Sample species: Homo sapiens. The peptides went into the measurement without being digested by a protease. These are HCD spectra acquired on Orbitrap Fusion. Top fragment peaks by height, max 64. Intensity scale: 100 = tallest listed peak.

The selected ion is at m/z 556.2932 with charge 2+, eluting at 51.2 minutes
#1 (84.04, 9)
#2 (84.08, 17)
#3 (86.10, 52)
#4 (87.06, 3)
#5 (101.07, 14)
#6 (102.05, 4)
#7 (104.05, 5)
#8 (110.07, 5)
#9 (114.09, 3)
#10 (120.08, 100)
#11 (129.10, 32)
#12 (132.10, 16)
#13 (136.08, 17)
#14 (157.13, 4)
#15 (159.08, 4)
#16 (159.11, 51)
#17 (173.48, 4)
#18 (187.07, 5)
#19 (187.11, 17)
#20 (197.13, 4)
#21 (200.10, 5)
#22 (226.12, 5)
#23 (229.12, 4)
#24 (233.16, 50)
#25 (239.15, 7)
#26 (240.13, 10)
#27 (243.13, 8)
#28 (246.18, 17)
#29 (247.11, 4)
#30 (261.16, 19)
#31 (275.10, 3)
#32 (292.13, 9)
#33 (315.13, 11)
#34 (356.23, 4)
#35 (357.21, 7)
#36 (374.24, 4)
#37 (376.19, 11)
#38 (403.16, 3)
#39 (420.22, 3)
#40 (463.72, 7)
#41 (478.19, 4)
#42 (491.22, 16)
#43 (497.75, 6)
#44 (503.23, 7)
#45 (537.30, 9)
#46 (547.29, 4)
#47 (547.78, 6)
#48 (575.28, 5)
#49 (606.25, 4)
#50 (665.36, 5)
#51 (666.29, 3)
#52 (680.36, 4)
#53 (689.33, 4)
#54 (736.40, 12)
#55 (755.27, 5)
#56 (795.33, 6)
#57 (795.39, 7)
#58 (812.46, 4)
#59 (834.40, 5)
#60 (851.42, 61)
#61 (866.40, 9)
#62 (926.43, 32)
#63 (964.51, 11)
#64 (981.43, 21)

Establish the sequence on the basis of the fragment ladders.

Precursor m/z 556.2932 at 2+ works out to 1110.572 Da neutral mass.

The y ions, taken from the C-terminus, build up from water plus a proton (19.018):
y2 246.18: +227.16 = possibly K + V (order not shown)
y3 374.24: +128.06 = Q
y4 537.30: +163.06 = Y
y5 665.36: +128.06 = Q
y6 736.40: +71.04 = A
y7 851.42: +115.02 = D
y8 964.51: +113.09 = L/I
The last y ion falls 147.07 short of MH+, which corresponds to F

From a start of one proton (1.007), the b ions read from the N-terminal end:
b2 261.16: +260.15 = possibly F + L/I (order not shown)
b3 376.19: +115.03 = D
b5 575.28: +199.09 = possibly A + Q (order not shown)
b7 866.40: +291.12 = possibly Q + Y (order not shown)
Remainder from the last b ion to MH+ minus water: 227.17 = possibly K + V (order not shown)

Result: FLDAQYQ[gap 227.16], incomplete where a mass is shown. Read L as L or I.

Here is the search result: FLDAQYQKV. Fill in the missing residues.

227.16 = KV (calculated 227.163)
Whole peptide: calculated 1110.571 Da, measured 1110.572.

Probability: 99%
Annotated peaks:
ion	m/z
Q-17 immonium	84.04
K-17 immonium	84.08
L/I immonium	86.10
Q immonium	101.07
F immonium	120.08
Y immonium	136.08
internal DA-28	159.08
internal DA	187.07
internal AQ	200.10
internal LD	229.12
a2	233.16
y2	246.18
b2	261.16
internal QY	292.13
internal DAQ	315.13
y3-18	356.23
y3-17	357.21
y3	374.24
b3	376.19
internal YQK	420.22
internal DAQY	478.19
internal AQYQ	491.22
b8^2	497.75
y4	537.30
precursor-18^2	547.29
precursor-17^2	547.78
b5	575.28
y5	665.36
y6	736.40
y7-17	834.40
y7	851.42
b7	866.40
y8	964.51
Likely also present: SVMDKQYEI (2+), giving y1 132.10, b2 187.11, y5 680.36, b6 689.33, y6 795.39, y7 926.43, b8 981.43